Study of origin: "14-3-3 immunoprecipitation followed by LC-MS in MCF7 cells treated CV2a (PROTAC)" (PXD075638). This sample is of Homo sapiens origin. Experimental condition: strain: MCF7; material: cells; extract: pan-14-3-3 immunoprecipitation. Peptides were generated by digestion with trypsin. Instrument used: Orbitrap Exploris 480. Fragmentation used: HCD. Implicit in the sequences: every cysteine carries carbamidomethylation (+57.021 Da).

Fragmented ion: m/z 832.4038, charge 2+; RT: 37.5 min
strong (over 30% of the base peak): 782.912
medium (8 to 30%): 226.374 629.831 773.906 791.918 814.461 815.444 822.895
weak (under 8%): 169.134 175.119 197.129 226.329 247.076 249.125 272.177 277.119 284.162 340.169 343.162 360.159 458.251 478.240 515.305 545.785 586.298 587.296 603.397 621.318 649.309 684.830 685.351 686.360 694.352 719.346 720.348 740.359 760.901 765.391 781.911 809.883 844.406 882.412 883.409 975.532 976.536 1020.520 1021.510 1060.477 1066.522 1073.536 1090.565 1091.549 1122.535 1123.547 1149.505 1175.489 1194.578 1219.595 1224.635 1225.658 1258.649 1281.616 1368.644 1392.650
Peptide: FEEPAPLSYDSRPR
Certainty: 0.90
Alternative assignments: none
Chemical formula: C74H110N20O24 | Precursor mass error: -4.3 ppm | Cleavages seen: 6 of 13 | Protein match: Tight junction protein 1 (TJP1, Q07157) | Organism: Homo sapiens | Measured neutral mass: 1662.793 Da | Stretches of unproven order: F1-E2, P4-A5, P6-D10, S11-R12
Peak assignments: {"175.119": "y1", "249.125": "a2", "272.177": "y2", "277.119": "b2", "515.305": "y4", "545.785": "y9++", "621.318": "y11-NH3++", "629.831": "y11++", "685.351": "y12-H2O++", "694.352": "y12++", "1073.536": "y9-NH3", "1090.565": "y9", "1149.505": "b10", "1258.649": "y11", "1392.650": "b12"}